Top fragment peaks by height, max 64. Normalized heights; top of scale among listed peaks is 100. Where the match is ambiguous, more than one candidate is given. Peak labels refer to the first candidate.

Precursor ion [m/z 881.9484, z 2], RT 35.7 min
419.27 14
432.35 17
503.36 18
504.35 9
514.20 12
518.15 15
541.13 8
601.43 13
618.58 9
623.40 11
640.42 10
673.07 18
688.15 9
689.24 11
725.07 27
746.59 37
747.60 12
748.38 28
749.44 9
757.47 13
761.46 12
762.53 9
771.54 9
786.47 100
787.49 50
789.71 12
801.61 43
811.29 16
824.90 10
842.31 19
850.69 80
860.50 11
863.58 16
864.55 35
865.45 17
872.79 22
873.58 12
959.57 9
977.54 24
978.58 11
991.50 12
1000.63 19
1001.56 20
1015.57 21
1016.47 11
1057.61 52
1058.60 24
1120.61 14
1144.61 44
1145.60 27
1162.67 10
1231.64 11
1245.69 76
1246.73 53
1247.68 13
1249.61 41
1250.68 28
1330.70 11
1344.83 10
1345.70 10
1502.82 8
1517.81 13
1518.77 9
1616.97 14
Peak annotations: 786.47 is y_7; 1245.69 is y_12; 1246.73 is y_12 isotope; 1057.61 is y_10; 787.49 is y_7 isotope; 1144.61 is y_11; 746.59 is y_14++; 1058.60 is y_10 isotope; 977.54 is b_10; 1000.63 is y_9; 673.07 is y_13++; 503.36 is y_4; 419.27 is b_4; 1616.97 is b_16; 1517.81 is b_15; 601.43 is b_6-H2O or y_5-NH3; 623.40 is y_12++; 978.58 is b_10 isotope; 860.50 is b_9-H2O; 1345.70 is y_13 isotope; 1344.83 is y_13; 1518.77 is b_15 isotope; 959.57 is b_10-H2O
Peptide candidates:
1. AAEFVTSGDVPADKEVK: 0.99
Mods: none; Chemical formula: C77H123N19O28; Theoretical neutral mass: 1761.8785 Da; Error: +2.1 ppm; Bond coverage: 10 of 16; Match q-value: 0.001; Protein: S1 motif domain-containing protein (SAMN02745229_02969, A0A1M6AHX5); Measured neutral mass: 1761.882 Da; Order not fixed by the main ion series: A1-E3, D9-V10, P11-D13, K14-E15

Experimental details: Sample conditions: medium: YCFA medium. The digesting enzyme was trypsin. The spectra were recorded with CID fragmentation. Expect fragment mass errors of up to 0.5 m/z.